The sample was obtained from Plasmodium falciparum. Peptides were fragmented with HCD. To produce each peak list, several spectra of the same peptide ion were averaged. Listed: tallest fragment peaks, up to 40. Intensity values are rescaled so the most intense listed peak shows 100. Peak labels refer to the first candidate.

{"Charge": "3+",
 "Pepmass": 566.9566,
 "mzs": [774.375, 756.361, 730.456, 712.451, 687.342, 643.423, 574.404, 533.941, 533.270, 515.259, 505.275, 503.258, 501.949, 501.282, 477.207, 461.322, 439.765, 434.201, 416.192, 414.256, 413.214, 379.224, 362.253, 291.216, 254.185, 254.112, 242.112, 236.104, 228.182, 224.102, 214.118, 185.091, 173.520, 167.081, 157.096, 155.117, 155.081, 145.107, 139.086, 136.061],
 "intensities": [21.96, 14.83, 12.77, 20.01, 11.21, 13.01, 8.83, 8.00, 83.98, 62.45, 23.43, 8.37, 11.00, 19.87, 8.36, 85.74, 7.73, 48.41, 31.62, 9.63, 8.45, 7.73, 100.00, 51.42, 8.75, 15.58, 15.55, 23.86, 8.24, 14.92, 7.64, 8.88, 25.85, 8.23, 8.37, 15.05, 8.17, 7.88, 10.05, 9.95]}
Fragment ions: 362.253 [y(2)], 461.322 [y(3)], 533.270 [b(4)], 515.259 [b(4)-H2O], 291.216 [y(1)], 434.201 [b(3)], 416.192 [b(3)-H2O], 505.275 [a(4)], 774.375 [b(7)], 242.112 [internal-PGS], 224.102 [internal-PGS-H2O], 756.361 [b(7)-H2O], 643.423 [y(5)-H3PO4], 730.456 [y(6)-H3PO4], 687.342 [b(6)], 414.256 [y(7)-H3PO4++], 185.091 [internal-SP], 574.404 [y(4)], 157.096 [internal-SP-CO], 167.081 [internal-SP-H2O], 155.081 [internal-PG], 145.107 [cleaved tag]
Likeliest peptide: [iTRAQ4plex]-DSSVPGSPSS[Phospho]IVAK[iTRAQ4plex], moderate; else [iTRAQ4plex]-DSSVPGSPS[Phospho]SIVAK[iTRAQ4plex], very low